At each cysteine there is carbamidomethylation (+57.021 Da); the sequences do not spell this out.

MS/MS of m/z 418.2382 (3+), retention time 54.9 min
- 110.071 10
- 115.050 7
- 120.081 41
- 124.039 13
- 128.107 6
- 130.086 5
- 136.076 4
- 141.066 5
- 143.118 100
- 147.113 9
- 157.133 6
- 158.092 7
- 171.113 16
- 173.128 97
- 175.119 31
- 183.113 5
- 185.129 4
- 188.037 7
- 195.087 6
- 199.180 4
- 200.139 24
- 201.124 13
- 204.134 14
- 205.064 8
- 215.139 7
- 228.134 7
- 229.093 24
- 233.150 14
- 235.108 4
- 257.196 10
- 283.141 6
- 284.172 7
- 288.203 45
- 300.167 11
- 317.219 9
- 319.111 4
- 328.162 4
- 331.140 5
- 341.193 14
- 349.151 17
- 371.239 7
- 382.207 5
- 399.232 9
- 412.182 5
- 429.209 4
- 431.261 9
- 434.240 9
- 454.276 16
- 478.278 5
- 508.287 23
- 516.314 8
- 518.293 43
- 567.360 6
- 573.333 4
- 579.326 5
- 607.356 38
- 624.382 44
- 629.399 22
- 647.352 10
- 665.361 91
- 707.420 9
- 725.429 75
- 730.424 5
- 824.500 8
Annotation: 147.113 [y(1)], 284.172 [y(2)], 341.193 [y(3)], 454.276 [y(4)], 567.360 [y(5)], 624.382 [y(6)], 725.429 [y(7)], 824.500 [y(8)], 201.124 [b(2)], 429.209 [b(5)], 130.086 [y(1)-NH3], 607.356 [y(6)-NH3], 707.420 [y(7)-H2O], 183.113 [b(2)-H2O], 412.182 [b(5)-NH3], 173.128 [a(2)], 228.134 [internal LGG], 229.093 [internal GGN], 328.162 [internal GGNV], 110.071 [Imm-H]
Peptide call: SLGGNVTGLLGHK (confidence 0.99)
Molecular formula: C54H93N17O17
Precursor error: -0.6 ppm
Share of listed intensity explained: 37%
Bonds covered: 9 of 12
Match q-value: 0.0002
Cleavage: one end was not made by the enzyme
Order not fixed by the main ion series: S1-L2, G3-N5

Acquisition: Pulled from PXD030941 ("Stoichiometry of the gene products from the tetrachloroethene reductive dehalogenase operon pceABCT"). The digest was prepared with trypsin. MS instrument: Orbitrap Exploris 480.